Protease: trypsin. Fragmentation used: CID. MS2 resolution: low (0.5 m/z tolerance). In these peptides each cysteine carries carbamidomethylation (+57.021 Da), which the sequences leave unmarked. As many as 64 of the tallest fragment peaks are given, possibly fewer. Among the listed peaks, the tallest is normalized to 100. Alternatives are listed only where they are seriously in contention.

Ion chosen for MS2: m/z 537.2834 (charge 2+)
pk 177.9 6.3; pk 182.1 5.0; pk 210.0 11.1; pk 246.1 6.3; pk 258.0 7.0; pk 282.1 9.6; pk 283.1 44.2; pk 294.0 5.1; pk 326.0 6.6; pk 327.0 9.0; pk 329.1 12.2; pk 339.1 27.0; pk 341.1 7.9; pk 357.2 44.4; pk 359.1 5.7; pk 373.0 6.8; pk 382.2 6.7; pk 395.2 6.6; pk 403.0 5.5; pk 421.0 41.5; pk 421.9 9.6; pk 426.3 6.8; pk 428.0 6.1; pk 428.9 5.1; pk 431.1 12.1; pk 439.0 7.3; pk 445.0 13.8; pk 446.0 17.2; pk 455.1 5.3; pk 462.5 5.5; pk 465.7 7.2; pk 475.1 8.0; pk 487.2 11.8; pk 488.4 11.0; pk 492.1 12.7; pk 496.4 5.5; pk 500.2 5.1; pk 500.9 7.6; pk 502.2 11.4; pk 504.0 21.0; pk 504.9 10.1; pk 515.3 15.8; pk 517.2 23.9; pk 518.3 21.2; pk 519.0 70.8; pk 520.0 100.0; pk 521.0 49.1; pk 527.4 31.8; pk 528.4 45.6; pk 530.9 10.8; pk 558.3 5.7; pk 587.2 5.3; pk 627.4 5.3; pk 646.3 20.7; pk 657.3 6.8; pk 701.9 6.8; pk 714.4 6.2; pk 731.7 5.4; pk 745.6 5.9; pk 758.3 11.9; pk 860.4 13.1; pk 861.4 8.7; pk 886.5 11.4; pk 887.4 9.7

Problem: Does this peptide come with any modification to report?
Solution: None to report.

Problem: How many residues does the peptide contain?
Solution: 10 residues in total.

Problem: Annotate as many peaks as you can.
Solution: 528.4 -> precursor-H2O++, 517.2 -> y5, 646.3 -> y6, 860.4 -> y8, 329.1 -> b3, 861.4 -> y8 M+1, 246.1 -> y2, 359.1 -> y3, 500.2 -> y5-NH3

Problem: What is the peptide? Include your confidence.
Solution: VNDVEASLAR - secure, 99%

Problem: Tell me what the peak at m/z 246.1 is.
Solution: The identity of the m/z 246.1 peak is y2: the last 2 residues (AR), charge 1+.

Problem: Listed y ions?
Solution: y2, y3, y5, y6 and y8.